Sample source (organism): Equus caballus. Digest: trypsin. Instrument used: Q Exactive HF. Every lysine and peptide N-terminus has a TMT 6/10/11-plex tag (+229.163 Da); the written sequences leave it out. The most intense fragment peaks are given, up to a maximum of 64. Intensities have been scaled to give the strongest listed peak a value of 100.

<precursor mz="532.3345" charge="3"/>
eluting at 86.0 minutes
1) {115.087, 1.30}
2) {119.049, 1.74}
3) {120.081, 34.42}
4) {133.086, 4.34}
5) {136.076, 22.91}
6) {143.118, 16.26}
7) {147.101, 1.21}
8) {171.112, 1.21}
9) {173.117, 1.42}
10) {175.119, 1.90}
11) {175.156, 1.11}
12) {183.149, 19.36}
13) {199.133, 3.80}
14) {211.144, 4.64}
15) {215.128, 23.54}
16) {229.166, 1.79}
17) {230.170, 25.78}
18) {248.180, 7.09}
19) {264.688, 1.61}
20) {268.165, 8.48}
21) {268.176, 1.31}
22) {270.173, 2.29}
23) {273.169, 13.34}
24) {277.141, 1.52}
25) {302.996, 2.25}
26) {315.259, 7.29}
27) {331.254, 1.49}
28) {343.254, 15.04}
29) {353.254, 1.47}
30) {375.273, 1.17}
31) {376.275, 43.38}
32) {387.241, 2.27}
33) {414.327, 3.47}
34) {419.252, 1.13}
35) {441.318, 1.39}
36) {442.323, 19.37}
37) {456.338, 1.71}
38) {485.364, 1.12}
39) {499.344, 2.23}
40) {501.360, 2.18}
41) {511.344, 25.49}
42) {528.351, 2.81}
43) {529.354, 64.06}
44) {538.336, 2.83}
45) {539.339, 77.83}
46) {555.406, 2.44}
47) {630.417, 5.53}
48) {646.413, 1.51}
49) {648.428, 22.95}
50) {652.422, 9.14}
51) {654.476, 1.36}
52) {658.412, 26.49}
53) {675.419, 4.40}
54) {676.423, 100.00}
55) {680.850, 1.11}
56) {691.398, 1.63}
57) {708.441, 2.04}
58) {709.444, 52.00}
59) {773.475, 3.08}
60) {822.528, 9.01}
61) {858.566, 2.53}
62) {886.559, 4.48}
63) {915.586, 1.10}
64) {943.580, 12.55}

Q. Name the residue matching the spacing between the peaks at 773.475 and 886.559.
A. Delta = 113.084; match: leucine or isoleucine (L/I) (residue mass 113.084).

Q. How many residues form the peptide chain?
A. The peptide has 10 residues.

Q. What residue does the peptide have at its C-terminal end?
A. Lysine (K).

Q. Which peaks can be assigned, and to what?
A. 120.081: imm F, 136.076: imm Y, 143.118: int(IG-CO), 171.112: int(IG), 183.149: int(PI-CO), 211.144: int(PI), 230.170: intact tag, 268.165: int(PIG), 270.173: y2++, 315.259: a1+, 343.254: b1+, 376.275: y1+, 414.327: a2+, 442.323: b2+, 501.360: a3+, 511.344: b3-H2O+, 529.354: b3+, 539.339: y2+, 648.428: a4+, 652.422: y3+, 658.412: b4-H2O+, 676.423: b4+, 709.444: y4+, 773.475: b5+, 822.528: y5+, 858.566: a6+, 886.559: b6+, 915.586: a7+, 943.580: b7+

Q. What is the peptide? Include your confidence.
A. LVSFPIGIYK, near certain